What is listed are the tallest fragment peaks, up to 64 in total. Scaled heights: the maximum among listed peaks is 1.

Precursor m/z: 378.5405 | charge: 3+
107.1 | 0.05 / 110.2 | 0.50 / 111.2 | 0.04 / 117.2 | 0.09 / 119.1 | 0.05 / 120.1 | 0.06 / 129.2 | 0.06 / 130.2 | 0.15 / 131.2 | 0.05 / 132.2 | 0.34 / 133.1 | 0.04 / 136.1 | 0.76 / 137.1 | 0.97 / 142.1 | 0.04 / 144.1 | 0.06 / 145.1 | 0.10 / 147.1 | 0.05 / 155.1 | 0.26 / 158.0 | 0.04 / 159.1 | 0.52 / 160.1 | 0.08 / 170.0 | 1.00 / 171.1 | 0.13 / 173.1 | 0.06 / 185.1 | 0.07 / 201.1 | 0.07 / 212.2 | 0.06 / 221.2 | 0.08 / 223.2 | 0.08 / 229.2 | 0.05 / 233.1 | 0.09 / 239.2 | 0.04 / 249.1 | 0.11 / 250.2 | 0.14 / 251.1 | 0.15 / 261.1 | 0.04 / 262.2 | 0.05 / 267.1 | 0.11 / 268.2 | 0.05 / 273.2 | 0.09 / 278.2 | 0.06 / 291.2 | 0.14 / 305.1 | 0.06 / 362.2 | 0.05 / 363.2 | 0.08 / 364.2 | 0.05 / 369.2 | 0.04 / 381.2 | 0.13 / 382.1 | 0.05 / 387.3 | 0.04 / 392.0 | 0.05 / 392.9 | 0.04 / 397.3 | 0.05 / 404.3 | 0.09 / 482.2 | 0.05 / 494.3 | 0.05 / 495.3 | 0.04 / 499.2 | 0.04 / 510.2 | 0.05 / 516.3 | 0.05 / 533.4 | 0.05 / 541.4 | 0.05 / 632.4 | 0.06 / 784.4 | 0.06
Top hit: WYNEHLK[Label:13C(6)15N(2)]K[Label:13C(6)15N(2)]
Est. probability: 98%
PTMs: a heavy SILAC label on K7 and a heavy SILAC label on K8
Chemical formula: C41[13C]12H76N10[15N]4O13
Error: -0.3 ppm
Backbone bonds with an ion: 5 of 7
Source protein: Exosome complex exonuclease RRP44 (DIS3, Q9Y2L1)
Location: 155-162
Species: Homo sapiens
Peak assignments: 137.1 (y1-H2O), 136.1 (Y immonium), 159.1 (W immonium), 110.2 (H immonium), 155.1 (y1), 291.2 (y2), 273.2 (y2-H2O), 404.3 (y3), 784.4 (y6), 541.4 (y4)

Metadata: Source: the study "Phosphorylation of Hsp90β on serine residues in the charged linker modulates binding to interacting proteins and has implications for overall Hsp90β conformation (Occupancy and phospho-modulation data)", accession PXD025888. Source species: Homo sapiens. The peptides were measured on Orbitrap Fusion. Fragment m/z values are accurate only to about 0.5.